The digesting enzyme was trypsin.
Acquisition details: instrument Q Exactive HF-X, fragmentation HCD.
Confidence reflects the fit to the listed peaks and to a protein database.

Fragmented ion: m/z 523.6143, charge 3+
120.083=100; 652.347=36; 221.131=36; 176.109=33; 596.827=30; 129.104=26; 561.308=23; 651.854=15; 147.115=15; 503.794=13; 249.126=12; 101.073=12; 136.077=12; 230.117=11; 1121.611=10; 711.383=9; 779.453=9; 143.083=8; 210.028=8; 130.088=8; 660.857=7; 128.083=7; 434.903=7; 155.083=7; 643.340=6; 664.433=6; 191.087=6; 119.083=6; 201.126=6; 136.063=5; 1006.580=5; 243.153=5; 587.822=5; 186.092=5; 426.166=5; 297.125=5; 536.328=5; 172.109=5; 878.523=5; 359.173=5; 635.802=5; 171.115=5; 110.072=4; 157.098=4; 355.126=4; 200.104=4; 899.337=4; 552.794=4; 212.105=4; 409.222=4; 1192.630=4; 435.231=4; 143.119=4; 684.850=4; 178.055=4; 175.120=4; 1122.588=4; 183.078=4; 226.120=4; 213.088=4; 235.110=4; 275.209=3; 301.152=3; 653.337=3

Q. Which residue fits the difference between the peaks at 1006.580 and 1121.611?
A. The difference is 115.031, which corresponds to aspartate (D), residue mass 115.027.

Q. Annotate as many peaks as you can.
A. 147.12 (y1+) | 275.21 (y2+) | 536.33 (y4+) | 779.45 (y6+) | 878.52 (y7+) | 1006.58 (y9+) | 503.79 (y9++) | 1121.61 (y10+) | 561.31 (y10++) | 596.83 (y11++) | 660.86 (y12++) | 711.38 (y13++) | 249.13 (b2+) | 129.10 (y1-H2O+) | 130.09 (y1-NH3+) | 552.79 (y10-NH3++) | 587.82 (y11-H2O++) | 651.85 (y12-H2O++) | 652.35 (y12-NH3++) | 359.17 (b3-H2O+) | 221.13 (a2+) | 143.12 (int. AV-CO) | 171.12 (int. AV) | 172.11 (int. QA-CO) | 200.10 (int. QA) | 212.11 (int. TQ-H2O) | 230.12 (int. TQ) | 301.15 (int. TQA) | 101.07 (imm. Q) | 120.08 (imm. F)

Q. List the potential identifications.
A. FTQADGAVDKFNKK (very strong, 99%)

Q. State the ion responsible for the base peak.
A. At m/z 120.083 the ion is imm. F, which denotes the immonium ion of phenylalanine.

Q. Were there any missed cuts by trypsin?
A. 2, located after K10 and K13.

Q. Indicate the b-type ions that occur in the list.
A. b2.

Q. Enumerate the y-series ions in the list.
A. y1, y2, y4, y6, y7, y9, y10, y11, y12 and y13.